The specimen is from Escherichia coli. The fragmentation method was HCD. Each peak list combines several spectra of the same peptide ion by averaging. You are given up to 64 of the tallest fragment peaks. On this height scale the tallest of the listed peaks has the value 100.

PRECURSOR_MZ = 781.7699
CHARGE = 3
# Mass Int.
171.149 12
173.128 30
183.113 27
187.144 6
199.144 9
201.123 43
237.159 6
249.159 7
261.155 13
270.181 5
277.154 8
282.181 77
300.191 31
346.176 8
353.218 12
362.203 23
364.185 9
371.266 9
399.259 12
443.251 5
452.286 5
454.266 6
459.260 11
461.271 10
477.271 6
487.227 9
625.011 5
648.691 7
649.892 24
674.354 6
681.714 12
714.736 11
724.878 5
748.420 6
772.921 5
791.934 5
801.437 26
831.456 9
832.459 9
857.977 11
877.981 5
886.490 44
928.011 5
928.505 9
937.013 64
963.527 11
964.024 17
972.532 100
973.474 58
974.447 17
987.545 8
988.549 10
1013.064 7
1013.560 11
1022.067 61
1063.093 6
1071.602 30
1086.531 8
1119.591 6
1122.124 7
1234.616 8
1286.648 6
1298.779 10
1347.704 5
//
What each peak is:
  261.16 y2+
  362.20 y3+
  461.27 y4+
  201.12 b2+
  300.19 b3+
  399.26 b4+
  877.98 y16-H2O++
  928.51 y17-H2O++
  964.02 y18-H2O++
  1013.56 y19-H2O++
  1063.09 y20-H2O++
  183.11 b2-H2O+
  282.18 b3-H2O+
  452.29 b5-H2O+
  173.13 a2+
  371.27 a4+
  270.18 int(VVA)
Likeliest peptide: VTVVATGIGMDKR[Deamidated]PEITLVTNK - moderate, 65%; VTVVATGIGMDKRPEITLVTN[Deamidated]K - very weak, 25%
Localization is not certain.